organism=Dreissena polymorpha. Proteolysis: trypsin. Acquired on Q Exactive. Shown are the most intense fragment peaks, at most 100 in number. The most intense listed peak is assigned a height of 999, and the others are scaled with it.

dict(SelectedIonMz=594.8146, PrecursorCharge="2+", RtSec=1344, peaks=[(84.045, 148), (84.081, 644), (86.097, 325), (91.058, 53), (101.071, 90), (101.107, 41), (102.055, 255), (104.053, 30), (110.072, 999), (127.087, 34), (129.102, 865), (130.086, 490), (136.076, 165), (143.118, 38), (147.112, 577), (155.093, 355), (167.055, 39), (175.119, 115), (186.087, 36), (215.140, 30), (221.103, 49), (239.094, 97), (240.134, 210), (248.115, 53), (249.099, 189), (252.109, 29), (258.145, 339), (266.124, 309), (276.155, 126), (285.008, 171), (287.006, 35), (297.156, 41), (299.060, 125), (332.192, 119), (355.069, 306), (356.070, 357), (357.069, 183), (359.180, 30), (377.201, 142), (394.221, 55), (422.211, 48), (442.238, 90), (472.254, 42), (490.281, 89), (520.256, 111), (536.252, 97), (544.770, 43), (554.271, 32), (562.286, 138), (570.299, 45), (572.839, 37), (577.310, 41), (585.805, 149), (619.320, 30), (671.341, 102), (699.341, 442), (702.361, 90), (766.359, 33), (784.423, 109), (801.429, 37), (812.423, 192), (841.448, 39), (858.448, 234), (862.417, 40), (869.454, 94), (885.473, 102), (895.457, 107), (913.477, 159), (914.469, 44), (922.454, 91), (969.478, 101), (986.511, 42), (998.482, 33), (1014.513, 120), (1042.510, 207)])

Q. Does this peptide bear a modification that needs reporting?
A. No modifications to list.

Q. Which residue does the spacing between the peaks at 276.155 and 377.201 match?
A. The spacing comes out at 101.046. That corresponds to threonine (T), residue mass 101.048.

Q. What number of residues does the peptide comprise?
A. The peptide is 10 residues long.

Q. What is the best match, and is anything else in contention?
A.
1. GLRDQELTEK | very strong, 99%

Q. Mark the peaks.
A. 129.102 is y1-H2O, 84.081 is Imm-K-NH3, 147.112 is y1, 130.086 is y1-NH3, 699.341 is b6, 258.145 is y2-H2O, 86.097 is Imm-L/I, 102.055 is Imm-E, 1042.510 is b9, 812.423 is b7, 913.477 is b8, 585.805 is prec-H2O²⁺, 84.045 is Imm-E-H2O, 377.201 is y3, 276.155 is y2, 1014.513 is a9, 895.457 is b8-H2O, 671.341 is a6, 885.473 is a8, 101.071 is Imm-Q, 442.238 is b4, 490.281 is y4, 570.299 is b5, 101.107 is Imm-K, 862.417 is y7, 143.118 is a2, 619.320 is y5